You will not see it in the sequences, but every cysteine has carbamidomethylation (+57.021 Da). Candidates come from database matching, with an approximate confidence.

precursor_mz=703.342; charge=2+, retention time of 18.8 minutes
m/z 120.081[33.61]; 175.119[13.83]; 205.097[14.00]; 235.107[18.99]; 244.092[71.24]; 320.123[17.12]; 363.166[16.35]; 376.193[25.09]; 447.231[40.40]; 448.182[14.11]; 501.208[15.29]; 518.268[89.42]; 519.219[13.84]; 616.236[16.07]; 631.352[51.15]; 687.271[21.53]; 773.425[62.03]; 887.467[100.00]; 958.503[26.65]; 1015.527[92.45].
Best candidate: AGDFGANAAIAASNR [secure]
Modified residues: none
Elemental formula: C58H92N20O21
Monoisotopic mass: 1404.6746 Da
Intensity explained: 95%
Backbone bonds with an ion: 10 of 14
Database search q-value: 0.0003
Residues the ladder does not order: A1-D3, S13-N14
Explained peaks: 175.119 is y1, 376.193 is y3, 447.231 is y4, 518.268 is y5, 631.352 is y6, 773.425 is y8, 887.467 is y9, 958.503 is y10, 1015.527 is y11, 244.092 is b3, 448.182 is b5, 519.219 is b6, 501.208 is b6-H2O, 616.236 is b7-NH3, 687.271 is b8-NH3, 205.097 is FG internal, 320.123 is GDF internal, 120.081 is imm(F)

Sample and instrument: Experimental condition: material: biological traces on historical clothing; extract: SDS-PAGE single band, trypsin digest. Protease: trypsin. Tandem mass spectra were obtained on Orbitrap Astral.